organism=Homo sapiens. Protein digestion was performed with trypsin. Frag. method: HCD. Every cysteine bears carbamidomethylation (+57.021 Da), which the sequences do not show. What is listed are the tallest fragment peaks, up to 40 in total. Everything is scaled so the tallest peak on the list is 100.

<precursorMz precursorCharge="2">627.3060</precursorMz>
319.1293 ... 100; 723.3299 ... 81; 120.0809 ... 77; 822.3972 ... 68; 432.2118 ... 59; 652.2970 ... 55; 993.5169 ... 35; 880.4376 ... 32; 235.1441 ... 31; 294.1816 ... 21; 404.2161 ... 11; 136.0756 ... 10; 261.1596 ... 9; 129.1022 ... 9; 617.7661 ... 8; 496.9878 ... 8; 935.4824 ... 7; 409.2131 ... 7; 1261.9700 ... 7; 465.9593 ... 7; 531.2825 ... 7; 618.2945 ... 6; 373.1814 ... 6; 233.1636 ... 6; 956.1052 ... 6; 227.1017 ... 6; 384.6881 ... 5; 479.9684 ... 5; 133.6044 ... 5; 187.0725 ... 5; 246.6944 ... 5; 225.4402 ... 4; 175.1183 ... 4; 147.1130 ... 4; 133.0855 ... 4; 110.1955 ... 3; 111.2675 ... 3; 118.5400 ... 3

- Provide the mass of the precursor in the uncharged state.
  The expression (m/z − 1.00728) × 2 evaluates to 1252.597 Da.

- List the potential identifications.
  (+42.01)-EFLVAGGEDFK, probability 0.99

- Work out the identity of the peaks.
  * 120.0809 = immonium F
* 129.1022 = y1-H2O+
* 147.1130 = y1+
* 187.0725 = int(GE)
* 233.1636 = int(FL-CO)
* 261.1596 = int(FL)
* 294.1816 = y2+
* 319.1293 = b2+
* 404.2161 = a3+
* 409.2131 = y3+
* 432.2118 = b3+
* 531.2825 = b4+
* 618.2945 = precursor-H2O++
* 652.2970 = y6+
* 723.3299 = y7+
* 822.3972 = y8+
* 935.4824 = y9+

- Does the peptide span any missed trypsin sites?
  None were missed.

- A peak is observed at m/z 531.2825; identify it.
  What appears at m/z 531.2825 is b4+, namely the first 4 residues (EFLV), charge 1+.

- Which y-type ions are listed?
  y1, y2, y3, y6, y7, y8 and y9.

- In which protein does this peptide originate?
  Serine-threonine kinase receptor-associated protein (STRAP, Q9Y3F4), residues 236 to 246.